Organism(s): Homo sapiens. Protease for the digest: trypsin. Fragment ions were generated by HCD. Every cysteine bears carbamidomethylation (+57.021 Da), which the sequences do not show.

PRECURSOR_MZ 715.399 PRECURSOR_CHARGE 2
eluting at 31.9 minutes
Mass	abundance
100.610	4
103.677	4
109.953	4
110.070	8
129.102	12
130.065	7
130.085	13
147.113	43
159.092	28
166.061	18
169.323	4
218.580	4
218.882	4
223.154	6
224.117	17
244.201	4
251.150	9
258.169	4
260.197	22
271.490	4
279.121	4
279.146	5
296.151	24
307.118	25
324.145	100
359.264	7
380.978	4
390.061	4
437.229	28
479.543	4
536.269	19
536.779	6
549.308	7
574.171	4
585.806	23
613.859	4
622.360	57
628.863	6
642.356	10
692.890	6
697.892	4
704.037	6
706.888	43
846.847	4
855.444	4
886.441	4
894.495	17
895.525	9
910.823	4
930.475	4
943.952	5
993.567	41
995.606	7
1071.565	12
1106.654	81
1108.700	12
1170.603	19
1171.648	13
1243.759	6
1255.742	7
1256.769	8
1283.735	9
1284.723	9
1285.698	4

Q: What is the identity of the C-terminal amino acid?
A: It is lysine (K).

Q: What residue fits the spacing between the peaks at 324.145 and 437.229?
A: The observed gap, 113.084, agrees with the residue mass of leucine or isoleucine (L/I), 113.084.

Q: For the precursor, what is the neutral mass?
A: 1428.783 Da, where the mass equals 2 times (m/z − 1.00728).

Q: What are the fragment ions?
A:
ion	m/z
imm. H	110.070
y(1)-H2O	129.102
y(1)-NH3	130.085
y(1)	147.113
imm. W	159.092
HL-CO internal	223.154
HL internal	251.150
y(2)	260.197
a(2)	296.151
b(2)	324.145
y(3)	359.264
b(3)	437.229
b(8)(2+)	536.269
b(9)(2+)	585.806
y(10)(2+)	622.360
parent-NH3(2+)	706.888
y(7)	894.495
y(8)	993.567
y(9)	1106.654
b(9)	1170.603

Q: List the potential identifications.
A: WHLVYRSEVIK (0.99)

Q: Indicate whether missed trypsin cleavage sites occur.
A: 1 left uncut: after R6.